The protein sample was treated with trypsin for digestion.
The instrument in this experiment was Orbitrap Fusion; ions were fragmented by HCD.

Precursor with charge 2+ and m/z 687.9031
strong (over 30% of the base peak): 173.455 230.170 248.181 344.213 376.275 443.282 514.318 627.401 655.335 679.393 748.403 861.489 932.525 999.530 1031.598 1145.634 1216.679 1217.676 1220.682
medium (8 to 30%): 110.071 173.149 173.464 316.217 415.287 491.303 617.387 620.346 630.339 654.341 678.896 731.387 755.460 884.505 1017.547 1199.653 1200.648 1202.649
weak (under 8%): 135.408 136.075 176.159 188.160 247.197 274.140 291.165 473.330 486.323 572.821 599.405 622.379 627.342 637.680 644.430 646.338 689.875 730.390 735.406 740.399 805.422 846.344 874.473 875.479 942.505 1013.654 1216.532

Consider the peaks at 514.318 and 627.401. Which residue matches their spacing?
Gap: 113.083 | Match: leucine or isoleucine (L/I) | Residue mass: 113.084

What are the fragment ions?
376.275 -> y1, 491.303 -> y2, 620.346 -> y3, 748.403 -> y4, 861.489 -> y5, 932.525 -> y6, 1031.598 -> y7, 344.213 -> b1, 443.282 -> b2, 514.318 -> b3, 627.401 -> b4, 755.460 -> b5, 884.505 -> b6, 999.530 -> b7, 730.390 -> y4-18, 316.217 -> a1, 415.287 -> a2, 486.323 -> a3, 599.405 -> a4, 678.896 -> prec-18^2, 679.393 -> prec-17^2, 230.170 -> tag ion

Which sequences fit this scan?
[TMT6plex]-NVALQEDK[TMT6plex]
Chance of being right: 99%

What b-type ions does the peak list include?
b1, b2, b3, b4, b5, b6 and b7.

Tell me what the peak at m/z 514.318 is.
The identity of the m/z 514.318 peak is b3: the first 3 residues (NVA), charge 1+.